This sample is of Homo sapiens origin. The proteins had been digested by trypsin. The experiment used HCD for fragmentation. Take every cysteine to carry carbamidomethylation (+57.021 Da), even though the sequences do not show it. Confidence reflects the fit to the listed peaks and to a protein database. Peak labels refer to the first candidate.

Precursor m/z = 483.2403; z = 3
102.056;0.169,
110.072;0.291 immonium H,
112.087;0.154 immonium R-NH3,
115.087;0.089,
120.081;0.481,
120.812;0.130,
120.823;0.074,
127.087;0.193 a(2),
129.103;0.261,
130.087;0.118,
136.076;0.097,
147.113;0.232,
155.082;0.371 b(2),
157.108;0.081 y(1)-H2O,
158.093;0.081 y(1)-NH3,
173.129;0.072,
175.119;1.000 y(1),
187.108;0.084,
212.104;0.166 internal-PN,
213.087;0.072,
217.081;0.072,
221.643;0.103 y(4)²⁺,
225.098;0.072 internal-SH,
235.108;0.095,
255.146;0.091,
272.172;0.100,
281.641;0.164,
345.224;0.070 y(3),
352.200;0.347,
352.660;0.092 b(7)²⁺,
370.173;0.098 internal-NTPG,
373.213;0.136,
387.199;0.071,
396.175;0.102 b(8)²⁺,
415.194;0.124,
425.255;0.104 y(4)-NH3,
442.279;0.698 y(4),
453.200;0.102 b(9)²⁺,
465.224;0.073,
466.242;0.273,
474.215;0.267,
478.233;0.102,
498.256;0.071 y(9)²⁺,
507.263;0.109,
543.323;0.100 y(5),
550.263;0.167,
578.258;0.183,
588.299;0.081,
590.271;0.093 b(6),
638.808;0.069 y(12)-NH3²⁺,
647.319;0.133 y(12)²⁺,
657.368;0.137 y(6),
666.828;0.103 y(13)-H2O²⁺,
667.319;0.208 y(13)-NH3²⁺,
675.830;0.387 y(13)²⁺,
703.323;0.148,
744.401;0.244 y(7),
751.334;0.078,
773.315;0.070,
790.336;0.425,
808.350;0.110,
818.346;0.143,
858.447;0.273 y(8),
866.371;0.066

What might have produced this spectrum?
PGPNSHNSNTPGIR
Assignment confidence: 99%
Also possible: -

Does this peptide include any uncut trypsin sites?
No.

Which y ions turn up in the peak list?
y1, y3, y4, y5, y6, y7, y8, y9, y12 and y13.

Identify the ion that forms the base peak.
The ion at m/z 175.119 is y(1), corresponding to the last residue (R), charge 1+.